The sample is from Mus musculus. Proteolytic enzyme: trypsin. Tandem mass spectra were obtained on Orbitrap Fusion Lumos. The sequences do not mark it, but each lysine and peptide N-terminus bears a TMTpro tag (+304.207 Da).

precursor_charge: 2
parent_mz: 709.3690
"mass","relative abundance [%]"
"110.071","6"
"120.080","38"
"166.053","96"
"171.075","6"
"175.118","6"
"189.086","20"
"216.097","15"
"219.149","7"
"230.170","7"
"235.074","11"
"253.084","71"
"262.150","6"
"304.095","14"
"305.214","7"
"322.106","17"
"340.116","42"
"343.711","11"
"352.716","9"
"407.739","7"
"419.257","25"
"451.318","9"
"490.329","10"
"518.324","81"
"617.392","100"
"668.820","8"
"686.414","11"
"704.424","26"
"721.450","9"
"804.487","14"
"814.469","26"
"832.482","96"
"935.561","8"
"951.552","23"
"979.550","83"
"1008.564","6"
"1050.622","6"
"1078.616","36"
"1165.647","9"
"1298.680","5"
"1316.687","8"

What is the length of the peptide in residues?
Peptide length = 10 residues.

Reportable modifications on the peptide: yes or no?
Yes, it has oxidation on M10.

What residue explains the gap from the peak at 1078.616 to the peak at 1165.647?
The peaks are 87.031 apart, matching serine (S) with residue mass 87.032.

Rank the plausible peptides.
NVVSQFVSSM(+15.99)
P(correct): 99%

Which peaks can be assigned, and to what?
Imm-F (120.080) | y(1) (166.053) | y(2)-CH4SO (189.086) | SQ internal (216.097) | y(2)-H2O (235.074) | y(2) (253.084) | intact tag (305.214) | y(3)-H2O (322.106) | y(3) (340.116) | b(1) (419.257) | a(2) (490.329) | b(2) (518.324) | b(3) (617.392) | b(4)-H2O (686.414) | b(4) (704.424) | a(5) (804.487) | b(5)-H2O (814.469) | b(5) (832.482) | a(6) (951.552) | b(6) (979.550) | a(7) (1050.622) | b(7) (1078.616) | b(8) (1165.647)

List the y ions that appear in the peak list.
y1, y2 and y3.

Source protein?
Cytochrome b-c1 complex subunit Rieske, mitochondrial (Uqcrfs1, Q9CR68), residues 131 to 140.